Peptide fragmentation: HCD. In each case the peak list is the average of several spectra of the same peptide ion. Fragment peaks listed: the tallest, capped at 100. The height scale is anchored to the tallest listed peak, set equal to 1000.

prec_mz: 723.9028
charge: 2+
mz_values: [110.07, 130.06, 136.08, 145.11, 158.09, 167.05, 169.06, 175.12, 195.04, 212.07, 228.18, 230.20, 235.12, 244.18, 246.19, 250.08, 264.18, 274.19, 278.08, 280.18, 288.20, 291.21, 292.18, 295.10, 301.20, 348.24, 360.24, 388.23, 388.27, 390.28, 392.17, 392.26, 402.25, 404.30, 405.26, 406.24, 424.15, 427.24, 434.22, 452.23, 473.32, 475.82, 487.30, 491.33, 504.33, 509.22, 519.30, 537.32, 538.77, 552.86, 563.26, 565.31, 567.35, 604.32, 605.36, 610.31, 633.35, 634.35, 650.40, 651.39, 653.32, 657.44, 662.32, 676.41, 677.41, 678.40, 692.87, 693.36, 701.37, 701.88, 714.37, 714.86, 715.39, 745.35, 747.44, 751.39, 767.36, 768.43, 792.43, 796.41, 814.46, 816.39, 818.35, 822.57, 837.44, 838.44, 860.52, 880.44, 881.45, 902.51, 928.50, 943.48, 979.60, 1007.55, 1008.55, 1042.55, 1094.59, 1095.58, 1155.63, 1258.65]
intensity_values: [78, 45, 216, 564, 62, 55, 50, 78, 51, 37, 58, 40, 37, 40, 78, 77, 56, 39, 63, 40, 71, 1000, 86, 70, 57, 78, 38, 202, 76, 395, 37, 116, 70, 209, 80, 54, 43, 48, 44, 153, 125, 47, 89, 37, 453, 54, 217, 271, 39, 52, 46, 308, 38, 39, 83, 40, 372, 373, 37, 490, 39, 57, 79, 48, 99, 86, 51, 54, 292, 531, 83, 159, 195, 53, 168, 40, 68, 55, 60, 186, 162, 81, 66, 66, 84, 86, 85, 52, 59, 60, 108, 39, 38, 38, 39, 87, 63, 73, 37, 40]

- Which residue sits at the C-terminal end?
  The residue is lysine (K).

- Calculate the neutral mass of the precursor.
  With 1.00728 as the proton mass, (m/z − 1.00728) × 2 = 1445.791 Da.

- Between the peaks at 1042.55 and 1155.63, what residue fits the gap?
  The match is leucine or isoleucine (L/I): gap 113.08, residue mass 113.08.

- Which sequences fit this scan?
    [iTRAQ4plex]-FINNYFNVK[iTRAQ4plex] | 99%

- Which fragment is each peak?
  291.21 [y1 +K[iTRAQ4plex]] | 390.28 [y2 +V] | 504.33 [y3 +N] | 651.39 [y4 +F] | 814.46 [y5 +Y] | 928.50 [y6 +N] | 1042.55 [y7 +N] | 1155.63 [y8 +I] | 292.18 [b1 +[iTRAQ4plex]-F] | 405.26 [b2 +I] | 633.35 [b4 +NN] | 796.41 [b5 +Y] | 943.48 [b6 +F] | 274.19 [y1-NH3] | 487.30 [y3-NH3] | 264.18 [a1] | 605.36 [a4] | 715.39 [precursor-NH3^2+] | 136.08 [imm(Y)] | 145.11 [tag ion]

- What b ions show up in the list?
  b1, b2, b4, b5 and b6.

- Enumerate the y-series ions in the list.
  y1, y2, y3, y4, y5, y6, y7 and y8.

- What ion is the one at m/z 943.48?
  m/z 943.48 corresponds to b6, i.e. the first 6 residues (FINNYF), charge 1+.